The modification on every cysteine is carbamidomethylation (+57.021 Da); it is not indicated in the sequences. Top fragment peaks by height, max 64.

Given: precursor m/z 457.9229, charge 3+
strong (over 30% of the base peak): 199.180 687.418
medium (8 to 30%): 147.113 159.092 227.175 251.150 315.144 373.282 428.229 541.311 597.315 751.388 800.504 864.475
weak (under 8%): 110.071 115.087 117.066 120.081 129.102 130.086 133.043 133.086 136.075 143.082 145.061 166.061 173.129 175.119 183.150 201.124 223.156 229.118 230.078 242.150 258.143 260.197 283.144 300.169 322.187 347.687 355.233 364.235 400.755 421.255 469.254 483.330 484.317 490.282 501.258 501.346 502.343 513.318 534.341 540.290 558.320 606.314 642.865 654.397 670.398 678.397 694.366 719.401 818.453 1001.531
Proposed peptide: SGILHLGPGAFFR - 99%
Modified residues: none
Calculated monoisotopic mass: 1370.7459 Da
Precursor mass error: +0.7 ppm
Share of listed intensity explained: 18%
Backbone bonds with an ion: 12 of 12
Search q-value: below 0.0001
Observed mass: 1370.747 Da
Peak annotations:
751.388 → y7
864.475 → y8
597.315 → y5
120.081 → immonium F
110.071 → immonium H
469.254 → y3
694.366 → y6
117.066 → a2
175.119 → y1
145.061 → b2
540.290 → y4
490.282 → b5-H2O
678.397 → b7
322.187 → y2
642.865 → y12++
1001.531 → y9
347.687 → y6++
258.143 → b3

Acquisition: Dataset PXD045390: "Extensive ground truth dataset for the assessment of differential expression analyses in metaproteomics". The enzyme used for digestion was trypsin. MS/MS on Orbitrap Exploris 480, fragmentation by HCD.